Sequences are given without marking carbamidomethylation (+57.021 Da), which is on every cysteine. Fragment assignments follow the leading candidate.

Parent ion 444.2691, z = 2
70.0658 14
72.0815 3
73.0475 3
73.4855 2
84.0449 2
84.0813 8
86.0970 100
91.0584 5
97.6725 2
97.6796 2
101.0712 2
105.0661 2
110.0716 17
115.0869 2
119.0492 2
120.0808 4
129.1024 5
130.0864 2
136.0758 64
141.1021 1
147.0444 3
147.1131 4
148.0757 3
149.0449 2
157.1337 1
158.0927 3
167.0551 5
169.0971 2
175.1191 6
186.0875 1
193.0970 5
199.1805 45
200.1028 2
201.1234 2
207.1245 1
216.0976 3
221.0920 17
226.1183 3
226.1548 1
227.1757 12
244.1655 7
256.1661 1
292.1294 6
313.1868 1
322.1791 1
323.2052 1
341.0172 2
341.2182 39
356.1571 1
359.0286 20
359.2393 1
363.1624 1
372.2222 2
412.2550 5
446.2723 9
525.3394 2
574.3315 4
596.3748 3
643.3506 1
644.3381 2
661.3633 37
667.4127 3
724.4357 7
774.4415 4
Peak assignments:
- 175.1191: y1 +R
- 359.2393: y3 +AL
- 446.2723: y4 +S
- 574.3315: y5 +Q
- 661.3633: y6 +S
- 774.4415: y7 +L
- 227.1757: b2 +LL
- 158.0927: y1-NH3
- 643.3506: y6-H2O
- 644.3381: y6-NH3
- 322.1791: y6-H2O^2
- 199.1805: a2
- 201.1234: LS internal
- 216.0976: SQ internal
- 84.0449: imm(Q-NH3)
- 86.0970: imm(L/I)
- 101.0712: imm(Q)
Peptide: LLSQSALR - very strong
Molecular formula: C38H70N12O12; Calculated monoisotopic mass: 886.5236 Da; Precursor error: +0.0 ppm; Matched intensity: 45%; Cleavages seen: 6 of 7; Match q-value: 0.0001; Source protein: SAM-dependent MTase RsmB/NOP-type domain-containing protein (LtaPh_1712800, A0A640KE08); Location: 843-850; Residues the ladder does not order: A6-L7
Further peaks fit a co-eluting peptide: YGAALAPPK [z=2] - y1 147.1131, b2 221.0920, y2 244.1655, b3 292.1294, y3 341.2182, y4 412.2550, y5 525.3394, y6 596.3748, y7 667.4127, y8 724.4357

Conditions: The study's record names Leishmania tarentolae and Trypanosoma cruzi cruzi. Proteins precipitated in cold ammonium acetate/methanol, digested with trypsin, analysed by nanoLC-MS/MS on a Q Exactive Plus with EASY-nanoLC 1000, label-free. The proteins underwent trypsin digestion. Precursor fragmentation: HCD.